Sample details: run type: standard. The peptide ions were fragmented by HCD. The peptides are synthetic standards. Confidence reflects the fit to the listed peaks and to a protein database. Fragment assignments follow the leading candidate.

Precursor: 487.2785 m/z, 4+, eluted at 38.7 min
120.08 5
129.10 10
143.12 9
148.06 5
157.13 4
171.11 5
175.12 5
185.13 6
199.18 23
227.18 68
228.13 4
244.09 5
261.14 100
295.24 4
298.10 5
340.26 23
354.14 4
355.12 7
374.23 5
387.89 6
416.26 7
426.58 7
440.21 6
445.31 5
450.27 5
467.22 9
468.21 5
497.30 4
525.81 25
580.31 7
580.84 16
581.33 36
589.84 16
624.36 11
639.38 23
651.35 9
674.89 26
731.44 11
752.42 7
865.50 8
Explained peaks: 175.12 is y1 +R, 416.26 is y3 +LQ, 624.36 is y5 +HA, 752.42 is y6 +Q, 865.50 is y7 +L, 497.30 is y8²⁺ +K, 525.81 is y9²⁺ +G, 589.84 is y10²⁺ +Q, 639.38 is y11²⁺ +V, 426.58 is y11³⁺, 674.89 is y12²⁺ +A, 450.27 is y12³⁺, 731.44 is y13²⁺ +L, 244.09 is b2 +QD, 581.33 is y10-NH3²⁺, 298.10 is b3-NH3, 354.14 is b4-H2O, 355.12 is b4-NH3, 467.22 is b5-H2O, 468.21 is b5-NH3, 580.31 is b6-H2O, 651.35 is b7-H2O, 143.12 is GI-CO internal, 157.13 is LA-CO internal, 171.11 is GI internal, 185.13 is LA internal, 199.18 is IL-CO internal, 227.18 is IL internal, 228.13 is VQ internal
Proposed peptide: QDAGILAVQGKLQHALQR
Confidence: firm, 99%
Modified residues: none; Matched intensity: 66%; Bonds covered: 12 of 17; Measured neutral mass: 1945.085 Da; Residues the ladder does not order: Q1-D2, A3-I5, H14-A15, L16-Q17